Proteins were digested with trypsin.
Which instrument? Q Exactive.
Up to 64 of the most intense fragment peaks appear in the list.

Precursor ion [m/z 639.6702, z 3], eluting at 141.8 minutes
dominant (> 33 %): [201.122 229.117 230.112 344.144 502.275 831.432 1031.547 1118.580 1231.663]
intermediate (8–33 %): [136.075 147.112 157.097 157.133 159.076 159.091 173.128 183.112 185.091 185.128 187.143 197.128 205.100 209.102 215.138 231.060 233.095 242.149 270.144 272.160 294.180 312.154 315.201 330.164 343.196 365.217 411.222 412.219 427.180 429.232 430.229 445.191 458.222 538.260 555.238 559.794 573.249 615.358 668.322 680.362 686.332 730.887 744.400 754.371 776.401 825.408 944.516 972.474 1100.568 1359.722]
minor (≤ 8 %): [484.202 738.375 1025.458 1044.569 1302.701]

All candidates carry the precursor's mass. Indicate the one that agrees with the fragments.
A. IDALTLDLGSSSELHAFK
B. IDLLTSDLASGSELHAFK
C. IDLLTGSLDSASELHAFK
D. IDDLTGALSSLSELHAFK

D, i.e. IDDLTGALSSLSELHAFK. Looking at matched b and y ions, we get 9 for A, 9 for B, 9 for C and 20 for D.

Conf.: 0.99
Peak annotations: [(147.112, "y1"), (294.180, "y2"), (365.217, "y3"), (183.112, "y3²⁺"), (502.275, "y4"), (615.358, "y5"), (744.400, "y6"), (831.432, "y7"), (944.516, "y8"), (1031.547, "y9"), (1118.580, "y10"), (559.794, "y10²⁺"), (1231.663, "y11"), (1302.701, "y12"), (1359.722, "y13"), (680.362, "y13²⁺"), (730.887, "y14²⁺"), (229.117, "b2"), (344.144, "b3"), (686.332, "b7"), (1100.568, "y10-H2O"), (668.322, "b7-H2O"), (201.122, "a2"), (157.133, "internal AL-CO"), (159.076, "internal TG"), (185.128, "internal AL"), (187.143, "internal LT-CO"), (197.128, "internal LT-H2O"), (209.102, "internal HA"), (215.138, "internal LT"), (230.112, "internal TGA"), (231.060, "internal DD"), (242.149, "internal GAL"), (272.160, "internal LTG"), (312.154, "internal DLT-H2O"), (330.164, "internal DLT"), (343.196, "internal LTGA"), (445.191, "internal DDLT")]